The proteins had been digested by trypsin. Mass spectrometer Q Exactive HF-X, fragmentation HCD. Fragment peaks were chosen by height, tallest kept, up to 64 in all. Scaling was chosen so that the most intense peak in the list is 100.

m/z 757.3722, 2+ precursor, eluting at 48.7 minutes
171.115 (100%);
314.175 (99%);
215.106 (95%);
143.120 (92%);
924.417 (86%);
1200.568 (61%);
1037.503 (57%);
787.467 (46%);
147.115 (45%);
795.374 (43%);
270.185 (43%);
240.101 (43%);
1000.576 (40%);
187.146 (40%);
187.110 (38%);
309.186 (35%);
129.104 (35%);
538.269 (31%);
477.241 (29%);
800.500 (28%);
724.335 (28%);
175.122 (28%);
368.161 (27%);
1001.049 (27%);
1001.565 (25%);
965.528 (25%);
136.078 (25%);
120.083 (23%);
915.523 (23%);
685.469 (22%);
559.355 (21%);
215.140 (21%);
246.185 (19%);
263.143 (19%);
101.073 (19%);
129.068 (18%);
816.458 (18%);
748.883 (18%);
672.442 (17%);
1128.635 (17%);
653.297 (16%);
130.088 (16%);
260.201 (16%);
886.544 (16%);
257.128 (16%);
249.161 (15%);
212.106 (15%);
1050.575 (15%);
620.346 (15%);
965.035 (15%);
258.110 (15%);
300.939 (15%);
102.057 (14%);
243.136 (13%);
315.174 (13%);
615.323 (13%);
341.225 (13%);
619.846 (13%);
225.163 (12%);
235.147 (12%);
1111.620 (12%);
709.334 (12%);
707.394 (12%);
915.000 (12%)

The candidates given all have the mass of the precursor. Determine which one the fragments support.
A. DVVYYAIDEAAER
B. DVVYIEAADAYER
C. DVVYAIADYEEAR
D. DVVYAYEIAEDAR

Answer: B (DVVYIEAADAYER). b and y ions that find a matching peak: 6 for A, 11 for B, 6 for C and 6 for D.

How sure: almost certain, 99%
Peak assignments:
- 314.175: b3
- 215.106: b2
- 924.417: y8
- 1200.568: y10
- 1037.503: y9
- 795.374: y7
- 187.110: a2
- 538.269: y4
- 477.241: b4
- 724.335: y6
- 175.122: y1
- 136.078: Imm-Y
- 653.297: y5
- 258.110: internal AAD
- 102.057: Imm-E